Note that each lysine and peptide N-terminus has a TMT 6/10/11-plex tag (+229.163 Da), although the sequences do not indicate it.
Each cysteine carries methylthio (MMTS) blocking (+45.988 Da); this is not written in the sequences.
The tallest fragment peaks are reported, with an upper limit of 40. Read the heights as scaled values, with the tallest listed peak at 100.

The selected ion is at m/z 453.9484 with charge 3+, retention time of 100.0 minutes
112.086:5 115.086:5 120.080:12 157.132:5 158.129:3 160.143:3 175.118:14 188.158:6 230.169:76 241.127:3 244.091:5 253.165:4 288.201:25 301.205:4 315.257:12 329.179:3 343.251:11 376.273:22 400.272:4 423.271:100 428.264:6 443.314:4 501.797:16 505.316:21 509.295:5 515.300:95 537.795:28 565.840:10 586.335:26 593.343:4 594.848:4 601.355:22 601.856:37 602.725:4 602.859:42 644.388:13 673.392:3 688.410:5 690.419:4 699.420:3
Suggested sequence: IGDALREK
Match confidence: 99%
Chemical formula: C54[13C]8H108N14[15N]2O17
Calculated monoisotopic mass: 1358.8287 Da
Precursor error: -3.9 ppm
Explained intensity: 60%
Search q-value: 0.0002
Protein match: Alpha-aminoadipic semialdehyde dehydrogenase (Aldh7a1, Q64057)
Position in protein: 117-124
Precursor neutral mass: 1358.823 Da
Order not shown by the fragments: none
Matched peaks:
112.09  immonium R-NH3
230.17  tag ion
244.09  int GDA
253.17  y2++
315.26  a1+
343.25  b1+
376.27  y1+
400.27  b2+
423.27  y5++
428.26  b6++
505.32  y2+
509.30  y7++
515.30  b3+
586.34  b4+
644.39  y3-NH3+
699.42  b5+

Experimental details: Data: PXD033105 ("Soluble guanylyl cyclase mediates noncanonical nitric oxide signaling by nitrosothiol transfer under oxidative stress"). The study's record names Mus musculus and Rattus norvegicus. The peptides come from proteins digested with trypsin. Data were collected on Q Exactive HF.